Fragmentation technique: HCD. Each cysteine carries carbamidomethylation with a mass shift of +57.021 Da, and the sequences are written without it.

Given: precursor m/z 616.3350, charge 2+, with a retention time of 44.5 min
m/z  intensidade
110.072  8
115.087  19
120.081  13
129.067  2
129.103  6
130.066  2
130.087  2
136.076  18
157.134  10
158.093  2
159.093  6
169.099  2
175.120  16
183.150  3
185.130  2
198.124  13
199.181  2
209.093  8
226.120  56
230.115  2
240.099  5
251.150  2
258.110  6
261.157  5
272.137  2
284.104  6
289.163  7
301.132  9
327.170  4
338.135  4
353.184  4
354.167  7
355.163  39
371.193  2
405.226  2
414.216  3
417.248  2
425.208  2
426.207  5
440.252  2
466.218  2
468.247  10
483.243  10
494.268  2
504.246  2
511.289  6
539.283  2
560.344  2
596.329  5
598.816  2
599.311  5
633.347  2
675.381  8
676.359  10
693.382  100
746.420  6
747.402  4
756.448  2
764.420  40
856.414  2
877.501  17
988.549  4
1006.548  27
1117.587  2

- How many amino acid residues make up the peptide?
  Length: 11 residues.

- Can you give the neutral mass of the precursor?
  1230.655 Da, from (m/z − 1.00728) × 2.

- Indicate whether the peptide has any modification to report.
  Modifications to report: none.

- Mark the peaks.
  175.120 y1 +R | 289.163 y2 +N | 483.243 y4 +GH | 596.329 y5 +I | 693.382 y6 +P | 764.420 y7 +A | 877.501 y8 +L | 1006.548 y9 +E | 226.120 b2 +PQ | 355.163 b3 +E | 468.247 b4 +L | 539.283 b5 +A | 158.093 y1-NH3 | 272.137 y2-NH3 | 466.218 y4-NH3 | 676.359 y6-NH3 | 1117.587 y10-NH3 | 209.093 b2-NH3 | 338.135 b3-NH3 | 198.124 a2 | 327.170 a3 | 440.252 a4 | 511.289 a5 | 157.134 LA-CO internal | 169.099 AP internal | 185.130 LA internal | 230.115 QE-CO internal | 240.099 QE-H2O internal | 258.110 QE internal | 353.184 QEL-H2O internal | 371.193 QEL internal | 405.226 PIGH internal | 110.072 immonium H

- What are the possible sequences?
  PQELAPIGHNR [0.99]

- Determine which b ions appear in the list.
  b2, b3, b4 and b5.

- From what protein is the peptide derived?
  L-dopachrome tautomerase (DCT, P40126), residues 418 to 428.